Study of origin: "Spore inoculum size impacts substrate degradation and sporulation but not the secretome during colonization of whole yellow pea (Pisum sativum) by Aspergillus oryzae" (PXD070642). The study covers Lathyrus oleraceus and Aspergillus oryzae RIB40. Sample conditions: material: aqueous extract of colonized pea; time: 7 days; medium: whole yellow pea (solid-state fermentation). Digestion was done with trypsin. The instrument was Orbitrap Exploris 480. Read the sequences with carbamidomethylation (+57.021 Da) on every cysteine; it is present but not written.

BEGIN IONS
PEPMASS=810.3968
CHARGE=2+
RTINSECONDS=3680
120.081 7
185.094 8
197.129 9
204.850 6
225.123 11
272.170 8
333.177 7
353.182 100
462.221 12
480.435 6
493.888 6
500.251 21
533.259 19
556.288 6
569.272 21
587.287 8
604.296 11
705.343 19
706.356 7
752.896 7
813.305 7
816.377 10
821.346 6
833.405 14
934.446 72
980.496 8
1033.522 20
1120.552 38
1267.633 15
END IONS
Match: [Gln->pyro-Glu]-QLQFSVTQTAAEGEK, probability 0.99
Modified residues: cyclisation to pyroglutamate on the N-terminus
Molecular formula: C70H110N18O26
Monoisotopic mass: 1618.7839 Da
Error: -3.0 ppm
Share of listed intensity explained: 85%
Bonds covered: 11 of 14
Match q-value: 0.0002
Protein match: DNA, SC010 (AO090010000181, Q2TXE2)
Position in protein: 204-218
Protein's organism: Aspergillus oryzae
Precursor neutral mass: 1618.779 Da
Annotation:
* 120.081 = immonium F
* 197.129 = a2
* 225.123 = b2
* 333.177 = y3
* 353.182 = b3
* 462.221 = y4
* 500.251 = b4
* 533.259 = y5
* 569.272 = b5-H2O
* 587.287 = b5
* 604.296 = y6
* 705.343 = y7
* 816.377 = y8-NH3
* 833.405 = y8
* 934.446 = y9
* 1033.522 = y10
* 1120.552 = y11
* 1267.633 = y12